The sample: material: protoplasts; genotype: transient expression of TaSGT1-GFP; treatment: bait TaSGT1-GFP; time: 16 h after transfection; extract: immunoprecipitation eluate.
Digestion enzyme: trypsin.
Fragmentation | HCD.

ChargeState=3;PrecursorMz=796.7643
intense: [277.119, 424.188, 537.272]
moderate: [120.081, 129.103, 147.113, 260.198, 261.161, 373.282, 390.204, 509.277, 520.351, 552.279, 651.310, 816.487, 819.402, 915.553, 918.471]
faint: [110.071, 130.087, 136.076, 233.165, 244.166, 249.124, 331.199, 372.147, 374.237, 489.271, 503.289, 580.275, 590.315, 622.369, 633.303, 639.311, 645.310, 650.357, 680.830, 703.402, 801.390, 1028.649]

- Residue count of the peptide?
  It contains 24 residues.

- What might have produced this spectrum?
  1. EAEHLAPAVQGADALVILTSASPK	99%

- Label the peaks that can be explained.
  H immonium = 110.071; y(1)-H2O = 129.103; y(1)-NH3 = 130.087; y(1) = 147.113; y(2) = 244.166; y(3) = 331.199; y(5) = 489.271; b(11)²⁺ = 552.279; b(5) = 580.275; y(6) = 590.315; b(6)-H2O = 633.303; b(13)²⁺ = 645.310; b(6) = 651.310; b(14)²⁺ = 680.830; y(7) = 703.402; b(8)-H2O = 801.390; y(8) = 816.487; b(8) = 819.402; y(9) = 915.553; b(9) = 918.471

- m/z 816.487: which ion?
  The ion at m/z 816.487 is y(8), corresponding to the last 8 residues (ILTSASPK), charge 1+.

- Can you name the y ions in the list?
  y1, y2, y3, y5, y6, y7, y8 and y9.

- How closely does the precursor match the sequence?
  Referenced to the computed m/z of 796.7638, the error is +0.6 ppm.

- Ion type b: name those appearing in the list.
  b5, b6, b8, b9, b11, b13 and b14.